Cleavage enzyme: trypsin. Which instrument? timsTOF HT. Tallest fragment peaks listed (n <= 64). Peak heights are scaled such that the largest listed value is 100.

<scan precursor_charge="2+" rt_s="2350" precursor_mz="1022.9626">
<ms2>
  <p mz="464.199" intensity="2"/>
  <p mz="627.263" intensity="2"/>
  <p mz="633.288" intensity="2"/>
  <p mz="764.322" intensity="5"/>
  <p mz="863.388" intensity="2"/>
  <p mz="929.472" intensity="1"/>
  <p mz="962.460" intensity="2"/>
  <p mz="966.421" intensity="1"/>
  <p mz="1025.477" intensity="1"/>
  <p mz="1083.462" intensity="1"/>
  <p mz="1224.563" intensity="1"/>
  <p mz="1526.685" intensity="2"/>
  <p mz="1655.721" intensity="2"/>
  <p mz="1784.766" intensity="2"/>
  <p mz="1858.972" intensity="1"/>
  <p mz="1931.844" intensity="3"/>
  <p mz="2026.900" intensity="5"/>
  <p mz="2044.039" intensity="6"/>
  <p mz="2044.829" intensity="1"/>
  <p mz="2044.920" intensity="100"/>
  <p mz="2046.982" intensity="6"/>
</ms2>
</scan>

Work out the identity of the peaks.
[(2044.920, "prec"), (764.322, "y6"), (1931.844, "y16"), (627.263, "y5"), (863.388, "y7"), (962.460, "y8"), (1655.721, "y14"), (464.199, "y4"), (1526.685, "y13"), (633.288, "b5"), (1784.766, "y15"), (1224.563, "y10"), (966.421, "y16++"), (1083.462, "b9")]

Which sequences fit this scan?
1) IFEENSTFDVVHYDSDK (0.99)

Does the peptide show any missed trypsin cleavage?
No.

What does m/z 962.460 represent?
The annotation at m/z 962.460 is y8, which stands for the last 8 residues (VVHYDSDK), charge 1+.